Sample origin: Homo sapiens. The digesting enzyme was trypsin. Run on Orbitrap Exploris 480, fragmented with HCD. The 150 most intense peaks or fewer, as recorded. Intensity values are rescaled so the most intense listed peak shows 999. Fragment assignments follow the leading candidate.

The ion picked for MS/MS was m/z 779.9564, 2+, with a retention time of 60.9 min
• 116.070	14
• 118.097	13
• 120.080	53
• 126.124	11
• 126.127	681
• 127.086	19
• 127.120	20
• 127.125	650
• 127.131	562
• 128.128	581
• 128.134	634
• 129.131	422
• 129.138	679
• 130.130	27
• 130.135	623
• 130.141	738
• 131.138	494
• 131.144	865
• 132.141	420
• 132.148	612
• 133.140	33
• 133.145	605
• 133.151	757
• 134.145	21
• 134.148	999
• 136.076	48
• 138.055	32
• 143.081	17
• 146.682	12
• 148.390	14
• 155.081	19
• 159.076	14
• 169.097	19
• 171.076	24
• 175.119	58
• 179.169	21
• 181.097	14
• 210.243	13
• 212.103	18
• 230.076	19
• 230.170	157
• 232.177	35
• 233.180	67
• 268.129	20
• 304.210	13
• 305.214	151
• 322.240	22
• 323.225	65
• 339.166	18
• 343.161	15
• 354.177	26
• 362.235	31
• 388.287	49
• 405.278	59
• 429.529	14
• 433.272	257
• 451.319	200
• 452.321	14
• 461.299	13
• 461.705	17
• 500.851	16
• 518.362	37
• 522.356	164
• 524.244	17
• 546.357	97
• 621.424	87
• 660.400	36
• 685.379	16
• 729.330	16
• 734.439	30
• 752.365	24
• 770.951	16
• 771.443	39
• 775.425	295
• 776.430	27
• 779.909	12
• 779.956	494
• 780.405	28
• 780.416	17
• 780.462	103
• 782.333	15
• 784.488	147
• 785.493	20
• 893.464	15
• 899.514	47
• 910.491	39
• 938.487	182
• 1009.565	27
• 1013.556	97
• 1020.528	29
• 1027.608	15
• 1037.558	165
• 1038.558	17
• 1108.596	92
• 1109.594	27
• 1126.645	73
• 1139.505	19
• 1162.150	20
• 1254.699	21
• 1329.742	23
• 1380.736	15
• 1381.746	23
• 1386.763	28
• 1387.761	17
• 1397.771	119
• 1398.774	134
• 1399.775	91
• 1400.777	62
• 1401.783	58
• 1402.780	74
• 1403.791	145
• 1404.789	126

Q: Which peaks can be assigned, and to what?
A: 126.124 (reporter); 126.127 (reporter); 127.120 (reporter); 127.125 (reporter); 127.131 (reporter); 128.128 (reporter); 128.134 (reporter); 129.131 (reporter); 129.138 (reporter); 130.130 (reporter); 130.135 (reporter); 130.141 (reporter); 131.138 (reporter); 131.144 (reporter); 132.141 (reporter); 132.148 (reporter); 133.140 (reporter); 133.145 (reporter); 133.151 (reporter); 134.145 (reporter); 134.148 (reporter); 136.076 (imm Y); 230.076 (ND internal); 305.214 (whole tag); 343.161 (IND internal); 405.278 (a1+); 433.272 (b1+); 451.319 (y1+); 452.321 (y1+ isotope); 518.362 (a2+); 522.356 (y2+); 546.357 (b2+); 621.424 (y3+); 660.400 (b3+); 770.951 (prec-H2O++); 771.443 (prec-NH3++); 775.425 (b4+); 776.430 (b4+ isotope); 779.956 (prec++); 780.462 (prec++ isotope); 784.488 (y4+); 785.493 (y4+ isotope); 899.514 (y5+); 910.491 (a5+); 938.487 (b5+); 1009.565 (a6+); 1013.556 (y6+); 1020.528 (b6-NH3+); 1037.558 (b6+); 1038.558 (b6+ isotope); 1108.596 (b7+); 1109.594 (b7+ isotope); 1126.645 (y7+)

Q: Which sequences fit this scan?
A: (tmtpro)-QINDYVAK(tmtpro) (secure)